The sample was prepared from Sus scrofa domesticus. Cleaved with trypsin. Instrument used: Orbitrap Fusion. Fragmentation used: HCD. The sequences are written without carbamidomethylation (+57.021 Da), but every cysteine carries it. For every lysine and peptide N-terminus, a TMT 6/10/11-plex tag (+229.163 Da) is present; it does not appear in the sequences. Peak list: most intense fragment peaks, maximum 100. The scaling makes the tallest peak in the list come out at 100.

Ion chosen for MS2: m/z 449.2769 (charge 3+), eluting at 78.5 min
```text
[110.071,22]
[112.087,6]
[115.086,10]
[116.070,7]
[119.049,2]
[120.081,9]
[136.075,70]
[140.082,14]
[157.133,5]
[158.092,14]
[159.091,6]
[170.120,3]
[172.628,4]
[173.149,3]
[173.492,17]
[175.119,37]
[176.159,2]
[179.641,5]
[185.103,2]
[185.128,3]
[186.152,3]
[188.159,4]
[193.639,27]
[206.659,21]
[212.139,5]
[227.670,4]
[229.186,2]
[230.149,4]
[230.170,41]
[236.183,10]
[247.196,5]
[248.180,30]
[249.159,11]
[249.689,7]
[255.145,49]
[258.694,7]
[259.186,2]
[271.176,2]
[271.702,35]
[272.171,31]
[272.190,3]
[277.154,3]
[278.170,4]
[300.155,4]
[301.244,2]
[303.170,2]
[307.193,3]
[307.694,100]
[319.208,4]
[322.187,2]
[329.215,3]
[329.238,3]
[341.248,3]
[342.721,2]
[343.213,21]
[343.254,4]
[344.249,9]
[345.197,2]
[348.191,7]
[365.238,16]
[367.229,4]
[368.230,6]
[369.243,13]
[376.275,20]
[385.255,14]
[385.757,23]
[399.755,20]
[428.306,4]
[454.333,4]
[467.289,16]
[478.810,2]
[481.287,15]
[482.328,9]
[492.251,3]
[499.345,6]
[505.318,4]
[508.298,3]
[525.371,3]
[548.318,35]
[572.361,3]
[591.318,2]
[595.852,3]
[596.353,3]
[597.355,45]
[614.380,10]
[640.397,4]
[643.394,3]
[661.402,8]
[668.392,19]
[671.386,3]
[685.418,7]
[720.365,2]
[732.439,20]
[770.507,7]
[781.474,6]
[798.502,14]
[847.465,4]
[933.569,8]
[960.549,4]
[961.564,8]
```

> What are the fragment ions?
175.119 [y1], 272.171 [y2], 385.255 [y3], 548.318 [y4], 661.402 [y5], 732.439 [y6], 847.465 [y7], 960.549 [y8], 193.639 [b1²⁺], 614.380 [b3], 307.694 [b3²⁺], 685.418 [b4], 343.213 [b4²⁺], 798.502 [b5], 399.755 [b5²⁺], 961.564 [b6], 481.287 [b6²⁺], 158.092 [y1-NH3], 255.145 [y2-NH3], 368.230 [y3-NH3], 482.328 [b2-NH3], 597.355 [b3-NH3], 668.392 [b4-NH3], 781.474 [b5-NH3], 770.507 [a5], 933.569 [a6], 157.133 [internal-AL-CO], 185.128 [internal-AL], 249.159 [internal-LY-CO], 277.154 [internal-LY], 300.155 [internal-IDA], 348.191 [internal-ALY], 112.087 [immonium R-NH3], 136.075 [immonium Y], 230.170 [cleaved tag]

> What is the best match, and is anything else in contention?
RIDALYLPR (prob. 99%)

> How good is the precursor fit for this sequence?
The mass error is +0.6 ppm, as the calculated m/z is 449.2766.